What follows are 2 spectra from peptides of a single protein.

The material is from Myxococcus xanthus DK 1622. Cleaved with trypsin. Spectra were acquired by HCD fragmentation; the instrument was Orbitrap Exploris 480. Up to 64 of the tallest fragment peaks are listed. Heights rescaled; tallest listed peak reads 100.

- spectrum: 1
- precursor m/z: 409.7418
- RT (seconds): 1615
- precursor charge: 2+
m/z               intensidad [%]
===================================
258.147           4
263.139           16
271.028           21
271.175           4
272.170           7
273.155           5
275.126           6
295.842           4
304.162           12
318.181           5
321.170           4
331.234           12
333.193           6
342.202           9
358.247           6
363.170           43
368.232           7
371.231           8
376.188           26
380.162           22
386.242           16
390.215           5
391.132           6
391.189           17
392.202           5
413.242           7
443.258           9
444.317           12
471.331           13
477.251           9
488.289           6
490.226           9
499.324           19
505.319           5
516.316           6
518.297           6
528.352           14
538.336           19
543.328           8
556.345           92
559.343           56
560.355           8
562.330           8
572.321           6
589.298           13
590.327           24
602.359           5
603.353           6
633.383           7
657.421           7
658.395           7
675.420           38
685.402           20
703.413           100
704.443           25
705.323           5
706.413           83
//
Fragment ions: 258.15 is internal GSL; 263.14 is y(2)+; 273.16 is b(3)+; 318.18 is internal IGF; 358.25 is a(4)+; 368.23 is b(4)-H2O+; 371.23 is internal GSLI; 386.24 is b(4)+; 471.33 is a(5)+; 499.32 is b(5)+; 528.35 is a(6)+; 538.34 is b(6)-H2O+; 556.35 is b(6)+; 675.42 is a(7)+; 685.40 is b(7)-H2O+; 703.41 is b(7)+
ID: KGSLIGFP
ID confidence: 95%

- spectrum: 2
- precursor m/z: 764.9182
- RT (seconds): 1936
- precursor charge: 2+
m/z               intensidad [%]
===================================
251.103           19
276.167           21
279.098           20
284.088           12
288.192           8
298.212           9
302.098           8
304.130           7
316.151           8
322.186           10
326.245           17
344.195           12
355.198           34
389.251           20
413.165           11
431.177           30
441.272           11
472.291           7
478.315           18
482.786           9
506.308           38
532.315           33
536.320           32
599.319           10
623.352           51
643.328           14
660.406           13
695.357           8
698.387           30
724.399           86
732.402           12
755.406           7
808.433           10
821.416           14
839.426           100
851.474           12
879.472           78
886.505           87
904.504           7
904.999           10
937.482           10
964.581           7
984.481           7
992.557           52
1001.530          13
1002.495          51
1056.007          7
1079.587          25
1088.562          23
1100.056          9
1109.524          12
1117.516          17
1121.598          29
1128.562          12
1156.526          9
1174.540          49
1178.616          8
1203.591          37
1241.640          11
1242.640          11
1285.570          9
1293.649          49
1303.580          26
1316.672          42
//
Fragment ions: 288.19 is y(3)+; 316.15 is internal LDS; 326.25 is b(3)+; 344.20 is internal PFV; 355.20 is internal PEK; 431.18 is internal LDSD; 441.27 is b(4)+; 472.29 is internal KPFV; 532.32 is y(5)+; 599.32 is internal PEKPF; 643.33 is b(6)+; 660.41 is y(6)+; 698.39 is internal PEKPFV; 886.51 is y(8)+; 1001.53 is y(9)+; 1088.56 is y(10)+; 1203.59 is y(11)+; 1241.64 is b(11)+; 1242.64 is b(11)+ isotope; 1316.67 is y(12)+
ID: VILDSDPEKPFVGL
ID confidence: 99%

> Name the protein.
Elongation factor G 1 (fusA1, Q1D9P5).

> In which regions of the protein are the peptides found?
VILDSDPEKPFVGL (301-314), KGSLIGFP (553-560).

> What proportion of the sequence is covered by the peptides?
Residues covered: 22; residues in the protein: 704; coverage: 3%.